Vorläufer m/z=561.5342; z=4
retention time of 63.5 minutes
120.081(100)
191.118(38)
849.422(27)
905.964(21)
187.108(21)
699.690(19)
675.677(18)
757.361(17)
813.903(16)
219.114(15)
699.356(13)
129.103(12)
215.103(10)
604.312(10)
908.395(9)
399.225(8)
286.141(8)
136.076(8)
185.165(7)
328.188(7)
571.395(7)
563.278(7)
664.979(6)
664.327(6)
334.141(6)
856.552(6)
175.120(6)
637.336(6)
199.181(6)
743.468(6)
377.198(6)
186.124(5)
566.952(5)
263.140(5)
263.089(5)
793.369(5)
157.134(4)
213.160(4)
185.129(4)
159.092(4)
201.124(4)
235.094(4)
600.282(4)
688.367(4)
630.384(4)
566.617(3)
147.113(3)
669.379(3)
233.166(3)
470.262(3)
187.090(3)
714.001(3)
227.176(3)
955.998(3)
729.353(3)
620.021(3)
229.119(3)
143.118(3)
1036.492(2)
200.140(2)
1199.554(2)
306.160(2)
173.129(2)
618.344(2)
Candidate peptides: {"FADVLAIGKEYKDETWAMR": "99%"}
Modified residues: none | Elemental formula: C102H155N25O30S | Error: -0.7 ppm | Intensity explained: 79% | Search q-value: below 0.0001 | Order not shown by the fragments: G8-E10
Ions assigned:
120.081 F immonium
136.076 Y immonium
157.134 int LA-28
159.092 W immonium
175.120 y1
185.129 int LA
185.165 int VL-28
186.124 int GK
187.108 int DV-28
191.118 a2
213.160 int VL
215.103 int DV
219.114 b2
286.141 int ADV
306.160 y2
328.188 int DVL
334.141 b3
377.198 y3
399.225 int ADVL
563.278 y4
566.617 y14^3+
566.952 y14^3+ M+1
600.282 y9^2+
637.336 y16^3+
664.327 y5
675.677 y17^3+
699.356 y18^3+
699.690 y18^3+ M+1
757.361 y12^2+
793.369 y6
813.903 y13^2+
849.422 y14^2+
905.964 y15^2+
908.395 y7
1036.492 y8
1199.554 y9

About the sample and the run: Proteomic stable isotope probing was used to identify active members of mouse cecal microbiota that assimilate carbon from glucose. Cecal microbiota were incubated anaerobically in deoxygenated M9 medium with 100% U-13C glucose, and proteins were analysed by metaproteomics to measure 13C incorporation. Experimental condition: organism: mouse cecal microbiota; treatment: 100% U-13C glucose labelling; medium: deoxygenated M9 medium with 0.3 g/L sodium thioglycolate; setting: anaerobic incubation. Digested with trypsin. Data were collected with HCD fragmentation on Orbitrap Fusion Lumos.